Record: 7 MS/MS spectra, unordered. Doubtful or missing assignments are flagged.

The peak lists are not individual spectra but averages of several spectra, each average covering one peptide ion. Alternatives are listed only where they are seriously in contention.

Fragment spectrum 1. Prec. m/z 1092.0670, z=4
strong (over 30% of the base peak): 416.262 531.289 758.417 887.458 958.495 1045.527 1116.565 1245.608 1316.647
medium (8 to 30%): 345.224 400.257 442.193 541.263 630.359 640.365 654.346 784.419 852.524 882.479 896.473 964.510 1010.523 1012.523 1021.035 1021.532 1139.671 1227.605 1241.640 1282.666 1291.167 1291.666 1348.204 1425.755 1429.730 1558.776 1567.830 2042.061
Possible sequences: {"LLINGELVSGEGEKQPVYNPATGDVLLEIAEASAEQVDAAVR": "probable"}
Fragment matches: 345.22 -> y3, 416.26 -> y4, 442.19 -> internal PATGD, 531.29 -> y5, 541.26 -> internal PATGDV, 630.36 -> y6, 640.37 -> b6, 758.42 -> y7, 784.42 -> b15(2+), 852.52 -> b8, 882.48 -> b17(2+), 887.46 -> y8, 958.50 -> y9, 1012.52 -> b19-NH3(2+), 1021.04 -> b19(2+), 1021.53 -> b19(2+) M+1, 1045.53 -> y10, 1116.57 -> y11, 1227.61 -> y12-H2O, 1245.61 -> y12, 1291.17 -> b25(2+), 1291.67 -> b25(2+) M+1, 1316.65 -> y13, 1429.73 -> y14, 1558.78 -> y15, 1567.83 -> b15

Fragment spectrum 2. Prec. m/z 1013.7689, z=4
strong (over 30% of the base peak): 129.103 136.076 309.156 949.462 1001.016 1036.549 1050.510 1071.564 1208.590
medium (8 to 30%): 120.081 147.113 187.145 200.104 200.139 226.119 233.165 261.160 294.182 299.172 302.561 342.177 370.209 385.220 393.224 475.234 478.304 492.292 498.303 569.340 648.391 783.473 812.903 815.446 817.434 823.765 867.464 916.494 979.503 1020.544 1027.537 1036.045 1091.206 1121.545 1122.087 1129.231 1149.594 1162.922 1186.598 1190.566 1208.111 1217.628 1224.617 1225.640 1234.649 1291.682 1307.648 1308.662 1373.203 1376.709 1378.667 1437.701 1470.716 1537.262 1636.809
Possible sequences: {"LPSALDNRPLKFEEFEALAPQ(+0.98)TIYVSATPGNYELEK": "likely", "LPSALDN(+0.98)RPLKFEEFEALAPQTIYVSATPGNYELEK": "unlikely"}
These differ only in where the modification sits.
Fragment matches for the leading candidate: 120.08 -> imm. F, 129.10 -> y1-H2O, 136.08 -> imm. Y, 147.11 -> y1, 475.23 -> y8(2+), 823.77 -> b22(3+), 867.46 -> b8, 949.46 -> y8, 979.50 -> b17(2+), 1027.54 -> b18-NH3(2+), 1036.05 -> b18(2+), 1036.55 -> b18(2+) M+1, 1050.51 -> y9, 1071.56 -> b19(2+), 1121.55 -> y10, 1190.57 -> y11-H2O, 1208.59 -> y11, 1291.68 -> b23(2+), 1307.65 -> y12, 1373.20 -> b24(2+), 1470.72 -> y13

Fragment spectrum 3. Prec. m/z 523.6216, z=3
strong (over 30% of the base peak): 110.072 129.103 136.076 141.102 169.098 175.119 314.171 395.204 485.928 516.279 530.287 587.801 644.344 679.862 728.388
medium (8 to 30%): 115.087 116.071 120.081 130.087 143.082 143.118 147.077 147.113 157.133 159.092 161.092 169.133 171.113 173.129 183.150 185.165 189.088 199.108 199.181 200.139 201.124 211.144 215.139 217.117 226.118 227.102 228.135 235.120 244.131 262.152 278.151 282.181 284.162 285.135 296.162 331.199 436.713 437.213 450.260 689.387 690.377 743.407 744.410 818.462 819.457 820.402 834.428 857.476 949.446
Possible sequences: {"LPAIDNASLNTQRR": "probable"}
Fragment matches: 175.12 -> y1, 183.15 -> a2, 211.14 -> b2, 282.18 -> b3, 485.93 -> y13(3+), 530.29 -> y9(2+), 587.80 -> y10(2+), 644.34 -> y11(2+), 679.86 -> y12(2+), 728.39 -> y13(2+)

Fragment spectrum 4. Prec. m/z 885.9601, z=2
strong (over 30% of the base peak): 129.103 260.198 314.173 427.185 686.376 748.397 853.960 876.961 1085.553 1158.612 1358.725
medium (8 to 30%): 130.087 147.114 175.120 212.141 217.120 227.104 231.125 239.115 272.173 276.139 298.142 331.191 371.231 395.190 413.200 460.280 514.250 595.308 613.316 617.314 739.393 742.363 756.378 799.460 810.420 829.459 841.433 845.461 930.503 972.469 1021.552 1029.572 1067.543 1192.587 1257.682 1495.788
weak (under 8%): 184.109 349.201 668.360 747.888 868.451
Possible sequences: {"M(+15.99)KHTVEVMIPEAEIK": "confident"}
Fragment matches: 129.10 -> y1-H2O, 130.09 -> y1-NH3, 147.11 -> y1, 212.14 -> b2-CH4SO, 227.10 -> internal PE, 239.12 -> internal HT, 260.20 -> y2, 276.14 -> b2, 298.14 -> internal PEA, 314.17 -> internal AEI, 349.20 -> b3-CH4SO, 371.23 -> y3-H2O, 395.19 -> b3-H2O, 413.20 -> b3, 427.19 -> internal PEAE, 460.28 -> y4, 514.25 -> b4, 595.31 -> b5-H2O, 613.32 -> b5, 668.36 -> y6-H2O, 686.38 -> y6, 739.39 -> y13-H2O(2+), 742.36 -> b6, 748.40 -> y13(2+), 799.46 -> y7, 841.43 -> b7, 853.96 -> parent-CH4SO(2+), 876.96 -> parent-H2O(2+), 930.50 -> y8, 972.47 -> b8, 1021.55 -> b9-CH4SO, 1029.57 -> y9, 1067.54 -> b9-H2O, 1085.55 -> b9, 1158.61 -> y10, 1257.68 -> y11, 1358.73 -> y12, 1495.79 -> y13

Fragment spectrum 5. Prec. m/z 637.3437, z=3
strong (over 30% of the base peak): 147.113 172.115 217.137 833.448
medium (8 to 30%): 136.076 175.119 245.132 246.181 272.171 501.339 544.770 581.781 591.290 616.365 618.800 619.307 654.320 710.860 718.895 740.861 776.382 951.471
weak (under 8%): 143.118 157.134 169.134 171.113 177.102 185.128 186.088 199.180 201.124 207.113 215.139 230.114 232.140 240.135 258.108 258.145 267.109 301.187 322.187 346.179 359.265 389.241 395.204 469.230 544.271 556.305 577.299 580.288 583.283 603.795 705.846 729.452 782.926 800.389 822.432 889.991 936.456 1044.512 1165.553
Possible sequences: {"MLTQGERVEHIDAALVK": "confident"}
Fragment matches: 147.11 -> y1, 157.13 -> internal AL-CO, 185.13 -> internal AL, 186.09 -> internal QG, 215.14 -> internal LT, 217.14 -> a2, 230.11 -> internal TQ, 245.13 -> b2, 246.18 -> y2, 258.11 -> internal DAA, 267.11 -> internal EH, 346.18 -> b3, 359.27 -> y3, 501.34 -> y5, 591.29 -> b10(2+), 616.37 -> y6, 718.90 -> y13(2+), 729.45 -> y7, 740.86 -> b13(2+), 776.38 -> b14(2+), 782.93 -> y14(2+), 833.45 -> y15(2+), 889.99 -> y16(2+), 1044.51 -> b9

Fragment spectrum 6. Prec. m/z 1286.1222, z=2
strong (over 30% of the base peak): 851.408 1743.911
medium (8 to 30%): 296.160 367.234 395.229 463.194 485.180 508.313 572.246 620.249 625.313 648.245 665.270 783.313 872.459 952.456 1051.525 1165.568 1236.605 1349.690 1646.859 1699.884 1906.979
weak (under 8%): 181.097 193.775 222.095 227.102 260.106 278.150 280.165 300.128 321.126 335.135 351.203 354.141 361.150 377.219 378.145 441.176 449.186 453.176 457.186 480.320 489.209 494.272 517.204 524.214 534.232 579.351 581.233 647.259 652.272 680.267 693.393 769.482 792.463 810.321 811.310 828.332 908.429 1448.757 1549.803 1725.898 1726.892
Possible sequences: {"MAGAGNYYPPTVLANVTPEMTAFR": "confident"}
Fragment matches: 227.10 -> internal PE, 260.11 -> b3, 278.15 -> internal PPT-H2O, 296.16 -> internal PPT, 300.13 -> internal GAGN, 335.14 -> internal GNY, 395.23 -> internal PPTV, 441.18 -> internal NYY, 485.18 -> b6-NH3, 494.27 -> y4, 508.31 -> internal PPTVL, 579.35 -> internal PPTVLA, 625.31 -> y5, 647.26 -> b7-H2O, 648.25 -> b7-NH3, 665.27 -> b7, 810.32 -> b8-H2O, 811.31 -> b8-NH3, 828.33 -> b8, 851.41 -> y7, 872.46 -> y16(2+), 952.46 -> y8, 1051.53 -> y9, 1165.57 -> y10, 1236.61 -> y11, 1349.69 -> y12, 1448.76 -> y13, 1549.80 -> y14, 1646.86 -> y15, 1725.90 -> y16-H2O, 1726.89 -> y16-NH3, 1743.91 -> y16, 1906.98 -> y17

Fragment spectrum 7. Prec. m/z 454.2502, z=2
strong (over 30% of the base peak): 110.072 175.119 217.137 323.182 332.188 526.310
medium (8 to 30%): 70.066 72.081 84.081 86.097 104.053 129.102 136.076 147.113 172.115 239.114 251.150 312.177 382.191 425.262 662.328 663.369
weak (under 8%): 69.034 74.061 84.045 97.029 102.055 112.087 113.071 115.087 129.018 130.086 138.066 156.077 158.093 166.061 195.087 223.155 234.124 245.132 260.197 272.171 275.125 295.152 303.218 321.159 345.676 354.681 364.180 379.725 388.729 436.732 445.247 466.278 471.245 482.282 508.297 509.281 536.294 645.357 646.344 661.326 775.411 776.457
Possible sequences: {"MLHTLHR": "confident"}
Fragment matches: 74.06 -> imm. T, 86.10 -> imm. L/I, 104.05 -> imm. M, 110.07 -> imm. H, 112.09 -> imm. R-NH3, 158.09 -> y1-NH3, 175.12 -> y1, 217.14 -> a2, 223.16 -> internal LH-CO, 239.11 -> internal HT, 245.13 -> b2, 251.15 -> internal LH, 295.15 -> y2-NH3, 312.18 -> y2, 323.18 -> y5-H2O(2+), 332.19 -> y5(2+), 364.18 -> b3-H2O, 379.73 -> y6-H2O(2+), 382.19 -> b3, 388.73 -> y6(2+), 425.26 -> y3, 445.25 -> parent-H2O(2+), 508.30 -> y4-H2O, 509.28 -> y4-NH3, 526.31 -> y4, 645.36 -> y5-H2O, 646.34 -> y5-NH3, 663.37 -> y5, 776.46 -> y6

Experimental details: The sample was obtained from Escherichia coli. Fragmentation was carried out by HCD.